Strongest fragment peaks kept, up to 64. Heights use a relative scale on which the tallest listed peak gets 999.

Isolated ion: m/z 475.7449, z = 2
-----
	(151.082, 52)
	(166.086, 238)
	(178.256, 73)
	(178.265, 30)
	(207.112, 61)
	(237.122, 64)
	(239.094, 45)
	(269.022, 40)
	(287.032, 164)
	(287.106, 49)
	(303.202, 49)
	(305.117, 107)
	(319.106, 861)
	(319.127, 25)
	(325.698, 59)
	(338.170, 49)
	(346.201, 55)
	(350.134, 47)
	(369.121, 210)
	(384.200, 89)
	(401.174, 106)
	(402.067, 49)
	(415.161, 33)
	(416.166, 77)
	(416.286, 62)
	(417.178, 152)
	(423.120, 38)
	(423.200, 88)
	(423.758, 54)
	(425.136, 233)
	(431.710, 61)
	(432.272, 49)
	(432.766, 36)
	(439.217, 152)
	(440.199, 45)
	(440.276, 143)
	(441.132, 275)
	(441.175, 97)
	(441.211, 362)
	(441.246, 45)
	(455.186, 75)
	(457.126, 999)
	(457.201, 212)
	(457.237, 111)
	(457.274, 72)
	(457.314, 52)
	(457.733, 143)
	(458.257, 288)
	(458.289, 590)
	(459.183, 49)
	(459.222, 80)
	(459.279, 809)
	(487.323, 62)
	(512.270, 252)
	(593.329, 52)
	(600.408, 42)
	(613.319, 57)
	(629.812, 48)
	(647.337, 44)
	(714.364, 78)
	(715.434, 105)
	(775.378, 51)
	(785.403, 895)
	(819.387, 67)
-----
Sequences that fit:
1. VPSDITTAF [medium, 80%]
2. LPEATTTAF [very low, 15%]
Neutral mass: 949.475 Da
Explained peaks, taking the likeliest candidate:
166.086 y(1)+
237.122 y(2)+
338.170 y(3)+
439.217 y(4)+
512.270 b(5)+
613.319 b(6)+
714.364 b(7)+
785.403 b(8)+

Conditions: The specimen is from Homo sapiens. Recorded for this sample: material: brain tumor tissue; clinical group: medulloblastoma; extract: HLA class I immunoprecipitation (W6/32). Digestion: none; peptides measured without protease treatment. Instrument: Orbitrap Fusion Lumos, CID.